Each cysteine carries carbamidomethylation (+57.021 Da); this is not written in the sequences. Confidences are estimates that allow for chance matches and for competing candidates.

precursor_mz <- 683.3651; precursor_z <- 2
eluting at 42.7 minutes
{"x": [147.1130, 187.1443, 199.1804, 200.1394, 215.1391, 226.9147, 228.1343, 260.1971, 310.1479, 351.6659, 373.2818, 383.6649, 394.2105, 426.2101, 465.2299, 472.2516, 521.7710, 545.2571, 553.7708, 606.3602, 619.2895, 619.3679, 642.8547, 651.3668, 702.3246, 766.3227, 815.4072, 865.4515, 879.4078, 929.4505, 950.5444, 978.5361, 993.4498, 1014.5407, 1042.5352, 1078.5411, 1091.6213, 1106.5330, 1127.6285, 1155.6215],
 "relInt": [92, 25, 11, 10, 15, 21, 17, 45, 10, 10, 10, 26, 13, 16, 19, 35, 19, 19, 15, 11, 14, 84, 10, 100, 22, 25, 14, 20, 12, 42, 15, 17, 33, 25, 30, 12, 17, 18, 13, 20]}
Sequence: RVTDM(+15.99)M(+15.99)INLLK
Probability: 99%
Competing matches: none in contention
PTMs: oxidation on M5 and oxidation on M6
Bonds covered: 7 of 10
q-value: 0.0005
Precursor neutral mass: 1364.716 Da
Marked peaks:
* 147.11 = y1
* 260.20 = y2
* 373.28 = y3
* 472.25 = b4
* 619.29 = b5
* 310.15 = b5++
* 766.32 = b6
* 383.66 = b6++
* 879.41 = b7
* 993.45 = b8
* 1106.53 = b9
* 553.77 = b9++
* 702.32 = b6-CH4SO
* 815.41 = b7-CH4SO
* 929.45 = b8-CH4SO
* 1042.54 = b9-CH4SO
* 545.26 = b9-NH3++
* 1155.62 = b10-CH4SO
* 1078.54 = a9
* 651.37 = p-CH4SO++

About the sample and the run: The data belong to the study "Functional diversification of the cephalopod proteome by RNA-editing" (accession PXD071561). Material from Doryteuthis pealeii was analysed. Digestion enzyme: trypsin. Acquisition details: instrument Orbitrap Exploris 480, fragmentation HCD.